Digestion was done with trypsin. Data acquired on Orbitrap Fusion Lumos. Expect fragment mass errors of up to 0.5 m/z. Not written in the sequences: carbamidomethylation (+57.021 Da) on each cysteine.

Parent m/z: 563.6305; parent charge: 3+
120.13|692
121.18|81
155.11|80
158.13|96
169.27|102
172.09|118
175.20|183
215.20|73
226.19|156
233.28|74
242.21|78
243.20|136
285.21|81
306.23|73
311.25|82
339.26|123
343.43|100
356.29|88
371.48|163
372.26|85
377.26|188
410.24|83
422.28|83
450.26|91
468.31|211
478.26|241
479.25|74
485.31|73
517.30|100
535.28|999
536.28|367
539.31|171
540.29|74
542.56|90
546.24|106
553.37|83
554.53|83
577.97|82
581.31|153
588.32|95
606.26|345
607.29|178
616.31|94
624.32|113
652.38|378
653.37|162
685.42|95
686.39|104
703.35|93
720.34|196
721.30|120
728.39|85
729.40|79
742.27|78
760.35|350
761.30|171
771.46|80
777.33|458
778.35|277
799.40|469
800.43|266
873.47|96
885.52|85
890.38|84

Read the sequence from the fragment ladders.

The neutral mass calculated from the precursor m/z 563.6305 and charge 3+ is 1687.870 Da.

We read the y series from the C-terminus, starting from water plus a proton (19.018):
y1 175.20: +156.18 = R
y2 306.23: +131.03 = M
y3 377.26: +71.03 = A
y4 478.26: +101.00 = T
y5 535.28: +57.02 = G
y6 606.26: +70.98 = A
y7 720.34: +114.08 = N
y8 777.33: +56.99 = G
y9 890.38: +113.05 = L/I
From the last y ion up to MH+: 798.50 = an unread stretch

Start at 1.007 (a proton) and follow the b series from the N-terminus:
b 226.19: +225.18 = possibly K/Q + P (order not shown)
b 410.24: +184.05 = possibly A + L/I, or P + S (order not shown)
b 539.31: +129.07 = E
b 652.38: +113.07 = L/I
b 799.40: +147.02 = F

That gives <gap 225.18><gap 184.05>ELFLGNAGTAMR; these steps do not settle the rest. Read L as L or I.

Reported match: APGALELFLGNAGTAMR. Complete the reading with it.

The gap of 225.18 is APG, calculated 225.111.
The gap of 184.05 is AL, calculated 184.121.
Its calculated mass is 1687.872 Da, and the precursor gives 1687.870.

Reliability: 98%
Annotation:
120.13	imm. F
158.13	y1-NH3
175.20	y1
226.19	b3
306.23	y2
377.26	y3
410.24	b5
478.26	y4
479.25	y4 13C
485.31	b10++
517.30	y5-H2O
535.28	y5
536.28	y5 13C
539.31	b6
540.29	b6 13C
542.56	b11++
577.97	b12++
588.32	y6-H2O
606.26	y6
607.29	y6 13C
652.38	b7
653.37	b7 13C
703.35	y7-NH3
720.34	y7
721.30	y7 13C
777.33	y8
778.35	y8 13C
799.40	b8
800.43	b8 13C
873.47	y9-NH3
890.38	y9